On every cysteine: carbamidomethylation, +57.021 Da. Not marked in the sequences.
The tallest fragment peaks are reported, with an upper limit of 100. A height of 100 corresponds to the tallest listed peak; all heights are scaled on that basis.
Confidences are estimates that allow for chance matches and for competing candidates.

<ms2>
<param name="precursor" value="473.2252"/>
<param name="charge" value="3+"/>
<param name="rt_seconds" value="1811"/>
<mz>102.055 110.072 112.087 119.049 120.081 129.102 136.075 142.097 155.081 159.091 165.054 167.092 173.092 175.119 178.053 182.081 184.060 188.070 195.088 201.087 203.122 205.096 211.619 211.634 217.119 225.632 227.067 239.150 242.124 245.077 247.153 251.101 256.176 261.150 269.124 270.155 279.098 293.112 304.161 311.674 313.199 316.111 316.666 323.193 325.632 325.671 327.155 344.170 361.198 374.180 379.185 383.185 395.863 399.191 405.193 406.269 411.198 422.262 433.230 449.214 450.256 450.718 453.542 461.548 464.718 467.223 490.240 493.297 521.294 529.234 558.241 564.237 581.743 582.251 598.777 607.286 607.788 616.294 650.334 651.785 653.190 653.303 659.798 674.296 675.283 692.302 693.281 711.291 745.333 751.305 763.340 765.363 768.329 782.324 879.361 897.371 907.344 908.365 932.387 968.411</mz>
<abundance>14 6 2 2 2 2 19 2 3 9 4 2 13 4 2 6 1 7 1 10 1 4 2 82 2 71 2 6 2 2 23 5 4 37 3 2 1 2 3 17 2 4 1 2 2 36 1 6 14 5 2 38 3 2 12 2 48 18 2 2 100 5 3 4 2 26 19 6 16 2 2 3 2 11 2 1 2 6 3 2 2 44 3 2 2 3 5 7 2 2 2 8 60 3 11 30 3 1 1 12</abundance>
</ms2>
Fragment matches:
  205.096 y1 +W
  361.198 y2 +R
  490.240 y3 +E
  653.303 y4 +Y
  327.155 y4(2+)
  768.329 y5 +D
  897.371 y6 +E
  968.411 y7 +A
  581.743 y9(2+) +GH
  659.798 y10(2+) +R
  256.176 b2 +VR
  313.199 b3 +G
  450.256 b4 +H
  225.632 b4(2+)
  521.294 b5 +A
  261.150 b5(2+)
  650.334 b6 +E
  325.671 b6(2+)
  765.363 b7 +D
  383.185 b7(2+)
  464.718 b8(2+) +Y
  529.234 b9(2+) +E
  607.286 b10(2+) +R
  344.170 y2-NH3
  751.305 y5-NH3
  879.361 y6-H2O
  239.150 b2-NH3
  120.081 b2-NH3(2+)
  433.230 b4-NH3
  217.119 b4-NH3(2+)
  316.666 b6-H2O(2+)
  374.180 b7-H2O(2+)
  598.777 b10-NH3(2+)
  422.262 a4
  493.297 a5
  467.223 parent-H2O(3+)
  167.092 internal-GH-CO
  173.092 internal-AE-CO
  195.088 internal-GH
  201.087 internal-AE
  227.067 internal-ED-H2O
  245.077 internal-ED
  251.101 internal-DY-CO
  279.098 internal-DY
  293.112 internal-YE
  316.111 internal-AED
  449.214 internal-YER
  564.237 internal-DYER
  102.055 immonium E
  110.072 immonium H
  112.087 immonium R-NH3
  136.075 immonium Y
  159.091 immonium W
  607.788 b10(2+) isotope
Candidate: VRGHAEDYERW - firm
Theoretical neutral mass: 1416.6535 Da
Intensity explained: 70%
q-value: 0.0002
From protein: Choline dehydrogenase, mitochondrial (CHDH, Q8NE62)
Residues: 140-150
Taxon: Homo sapiens
Order not fixed by the main ion series: none

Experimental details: The origin of the sample is Homo sapiens. The sample: material: prefrontal cortex, sarkosyl-insoluble filament extract; clinical group: FTLD-TDP type C; extract: sarkosyl-insoluble, chymotrypsin digest; fraction: 1. The protease here was chymotrypsin. Peptides were fragmented with HCD and the spectra were recorded on Q Exactive Plus.